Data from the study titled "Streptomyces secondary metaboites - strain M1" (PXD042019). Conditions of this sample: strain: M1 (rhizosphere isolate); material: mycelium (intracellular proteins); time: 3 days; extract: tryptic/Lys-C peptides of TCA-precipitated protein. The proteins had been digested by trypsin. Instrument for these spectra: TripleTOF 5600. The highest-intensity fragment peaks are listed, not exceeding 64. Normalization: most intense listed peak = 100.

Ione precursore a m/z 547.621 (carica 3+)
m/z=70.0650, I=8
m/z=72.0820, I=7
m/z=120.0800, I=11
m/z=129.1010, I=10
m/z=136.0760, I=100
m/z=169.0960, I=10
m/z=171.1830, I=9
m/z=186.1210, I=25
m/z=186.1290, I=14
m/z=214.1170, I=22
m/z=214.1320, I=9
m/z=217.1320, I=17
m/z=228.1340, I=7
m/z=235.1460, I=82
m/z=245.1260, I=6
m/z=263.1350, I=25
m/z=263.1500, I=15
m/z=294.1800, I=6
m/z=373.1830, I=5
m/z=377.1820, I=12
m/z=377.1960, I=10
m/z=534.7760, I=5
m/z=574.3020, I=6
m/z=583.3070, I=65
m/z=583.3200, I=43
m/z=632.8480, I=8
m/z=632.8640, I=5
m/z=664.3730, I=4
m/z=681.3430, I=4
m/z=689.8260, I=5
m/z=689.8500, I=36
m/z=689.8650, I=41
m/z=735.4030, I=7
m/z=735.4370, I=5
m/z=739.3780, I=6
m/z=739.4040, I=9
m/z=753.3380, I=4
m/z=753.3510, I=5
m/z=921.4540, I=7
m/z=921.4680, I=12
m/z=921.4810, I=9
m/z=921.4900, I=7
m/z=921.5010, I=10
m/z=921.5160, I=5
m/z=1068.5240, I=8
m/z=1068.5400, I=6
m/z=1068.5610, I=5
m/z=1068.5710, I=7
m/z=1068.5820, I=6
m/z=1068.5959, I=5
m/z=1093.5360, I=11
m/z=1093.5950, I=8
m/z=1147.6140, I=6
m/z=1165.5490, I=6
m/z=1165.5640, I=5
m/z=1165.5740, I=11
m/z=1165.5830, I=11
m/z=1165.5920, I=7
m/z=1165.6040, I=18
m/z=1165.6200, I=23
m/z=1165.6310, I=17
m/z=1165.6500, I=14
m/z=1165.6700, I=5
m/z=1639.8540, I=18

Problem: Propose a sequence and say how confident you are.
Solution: YVNVPFGEAQNKFK
ID confidence: secure, 99%

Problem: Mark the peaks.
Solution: 136.0760 [immonium Y]; 235.1460 [a2]; 583.3070 [y10²⁺]; 689.8650 [y12²⁺]; 263.1350 [b2]; 214.1170 [int. VN]; 1165.6040 [y10]; 377.1820 [b3]; 120.0800 [immonium F]; 129.1010 [y1-H2O]; 739.4040 [y13²⁺]; 921.4810 [y8]; 632.8480 [y11²⁺]; 70.0650 [immonium P]; 72.0820 [immonium V]; 735.4030 [y6]; 574.3020 [y10-H2O²⁺]; 245.1260 [b2-H2O]; 294.1800 [y2]; 1068.5400 [y9]; 534.7760 [y9²⁺]; 681.3430 [y12-NH3²⁺]; 664.3730 [y5]

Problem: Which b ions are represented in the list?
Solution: b2 and b3.